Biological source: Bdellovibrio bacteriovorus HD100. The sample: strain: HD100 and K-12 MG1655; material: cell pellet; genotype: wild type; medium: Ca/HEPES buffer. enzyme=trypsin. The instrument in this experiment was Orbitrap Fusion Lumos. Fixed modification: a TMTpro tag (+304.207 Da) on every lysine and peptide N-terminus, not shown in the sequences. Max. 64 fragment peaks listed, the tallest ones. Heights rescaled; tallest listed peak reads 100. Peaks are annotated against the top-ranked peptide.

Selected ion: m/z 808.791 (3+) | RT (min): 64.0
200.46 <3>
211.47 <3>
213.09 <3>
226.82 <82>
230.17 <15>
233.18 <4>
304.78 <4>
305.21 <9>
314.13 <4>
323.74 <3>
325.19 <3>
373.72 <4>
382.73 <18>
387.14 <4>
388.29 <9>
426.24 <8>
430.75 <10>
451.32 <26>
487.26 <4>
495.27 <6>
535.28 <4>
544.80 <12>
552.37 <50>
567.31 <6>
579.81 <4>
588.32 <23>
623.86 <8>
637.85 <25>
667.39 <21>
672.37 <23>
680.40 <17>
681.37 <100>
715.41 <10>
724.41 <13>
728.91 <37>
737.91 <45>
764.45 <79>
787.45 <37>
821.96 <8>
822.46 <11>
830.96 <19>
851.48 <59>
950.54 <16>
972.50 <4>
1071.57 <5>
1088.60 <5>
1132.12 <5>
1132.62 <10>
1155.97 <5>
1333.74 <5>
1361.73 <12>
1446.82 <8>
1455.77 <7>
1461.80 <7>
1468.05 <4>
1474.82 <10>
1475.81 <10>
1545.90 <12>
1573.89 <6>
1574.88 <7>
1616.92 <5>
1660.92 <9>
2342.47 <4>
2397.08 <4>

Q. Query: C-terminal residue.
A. Lysine, i.e. K.

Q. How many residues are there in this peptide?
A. A total of 17 residues.

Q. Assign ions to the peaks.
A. y1 +K (451.32), y2 +T (552.37), y3 +D (667.39), y4 +P (764.45), y4++ (382.73), y5 +S (851.48), y5++ (426.24), y6 +V (950.54), b5++ (430.75), b6++ +E (495.27), b7 +V (1088.60), b7++ (544.80), b8++ +S (588.32), b9++ +V (637.85), b10 +S (1361.73), b10++ (681.37), b11 +L (1474.82), b11++ (737.91), b12 +V (1573.89), b12++ (787.45), b13 +S (1660.92), b13++ (830.96), y3-H2O++ (325.19), y4-H2O++ (373.72), b6-NH3 (972.50), b7-NH3 (1071.57), b8-NH3++ (579.81), b10-H2O++ (672.37), b11-H2O++ (728.91), b13-H2O++ (821.96), a10 (1333.74), a11 (1446.82), a12 (1545.90), int. PD (213.09), int. PDT (314.13), cleaved tag (305.21), b13-H2O++ 13C (822.46), b11 13C (1475.81)

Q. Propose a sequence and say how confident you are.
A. NLRGDEVSVSLVSPDTK, probability 99%

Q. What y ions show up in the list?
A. y1, y2, y3, y4, y5 and y6.

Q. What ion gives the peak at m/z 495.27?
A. The annotation at m/z 495.27 is b6++, which stands for the first 6 residues (NLRGDE), charge 2+.

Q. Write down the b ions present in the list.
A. b5, b6, b7, b8, b9, b10, b11, b12 and b13.

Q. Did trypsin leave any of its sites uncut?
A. The number of missed sites is 1: after R3.